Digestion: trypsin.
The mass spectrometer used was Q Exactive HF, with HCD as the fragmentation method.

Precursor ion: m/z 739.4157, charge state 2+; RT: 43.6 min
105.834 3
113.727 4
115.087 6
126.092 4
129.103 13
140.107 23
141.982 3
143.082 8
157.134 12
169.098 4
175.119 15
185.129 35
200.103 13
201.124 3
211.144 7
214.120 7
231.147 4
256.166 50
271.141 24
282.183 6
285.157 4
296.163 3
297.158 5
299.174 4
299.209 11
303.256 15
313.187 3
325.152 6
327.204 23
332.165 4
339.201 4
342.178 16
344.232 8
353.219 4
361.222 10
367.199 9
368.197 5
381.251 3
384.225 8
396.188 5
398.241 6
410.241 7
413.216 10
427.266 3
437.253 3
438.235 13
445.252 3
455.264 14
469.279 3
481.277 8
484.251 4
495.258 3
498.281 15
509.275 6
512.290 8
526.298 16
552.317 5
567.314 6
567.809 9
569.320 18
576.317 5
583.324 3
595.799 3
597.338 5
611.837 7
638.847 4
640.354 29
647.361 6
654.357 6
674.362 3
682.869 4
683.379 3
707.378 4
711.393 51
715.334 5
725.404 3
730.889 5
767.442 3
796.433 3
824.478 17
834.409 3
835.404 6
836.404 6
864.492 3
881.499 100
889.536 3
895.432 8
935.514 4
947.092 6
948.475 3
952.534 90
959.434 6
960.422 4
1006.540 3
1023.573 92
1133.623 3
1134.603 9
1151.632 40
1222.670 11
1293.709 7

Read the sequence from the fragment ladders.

Charge 2+ and m/z 739.4157 put the neutral mass of the precursor at 1476.817 Da.

In the y series, reading runs from the C-terminus and begins at water plus a proton (19.018):
y1 175.119: +156.101 = R
y3 361.222: +186.103 = a gap consistent with S + V
y4 498.281: +137.059 = H
y5 569.320: +71.039 = A
y6 640.354: +71.034 = A
y7 711.393: +71.039 = A
y8 824.478: +113.085 = L/I
y9 881.499: +57.021 = G
y10 952.534: +71.035 = A
y11 1023.573: +71.039 = A
y12 1151.632: +128.059 = Q
y13 1222.670: +71.038 = A
y14 1293.709: +71.039 = A
What is left from the last y ion to MH+: 184.12 = a gap consistent with A + L/I

b-ion ladder, read starting at the N-terminus, from a single proton (1.007):
b2 185.129: +184.122 = a gap consistent with A + L/I
b3 256.166: +71.037 = A
b4 327.204: +71.038 = A
b5 455.264: +128.060 = Q
b6 526.298: +71.034 = A
b7 597.338: +71.040 = A
b8 654.357: +57.019 = G
b9 767.442: +113.085 = L/I

What the steps support is [gap 184.122]AAQAAGLAAAH[gap 186.103]R; they leave the rest open. Any L could be I.

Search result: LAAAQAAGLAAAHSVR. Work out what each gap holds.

LA accounts for the 184.122 gap (calc. 184.121).
SV accounts for the 186.103 gap (calc. 186.100).
Peptide mass: 1476.816 Da (calculated).

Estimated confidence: secure, 99%
Interpreted peaks:
115.087,internal AA-CO
143.082,internal AA
157.134,a2
175.119,y1
185.129,b2
200.103,internal AQ
214.120,internal AAA
256.166,b3
271.141,internal AAQ
299.209,a4
313.187,internal AAGL
327.204,b4
342.178,internal AAAQ
361.222,y3
427.266,a5
437.253,b5-H2O
438.235,b5-NH3
455.264,b5
498.281,y4
509.275,b6-NH3
512.290,y11^2
526.298,b6
567.314,y12-H2O^2
567.809,y12-NH3^2
569.320,y5
576.317,y12^2
597.338,b7
611.837,y13^2
638.847,y14-NH3^2
640.354,y6
647.361,y14^2
654.357,b8
674.362,y15-NH3^2
682.869,y15^2
711.393,y7
767.442,b9
824.478,y8
881.499,y9
935.514,y10-NH3
952.534,y10
1006.540,y11-NH3
1023.573,y11
1133.623,y12-H2O
1134.603,y12-NH3
1151.632,y12
1222.670,y13
1293.709,y14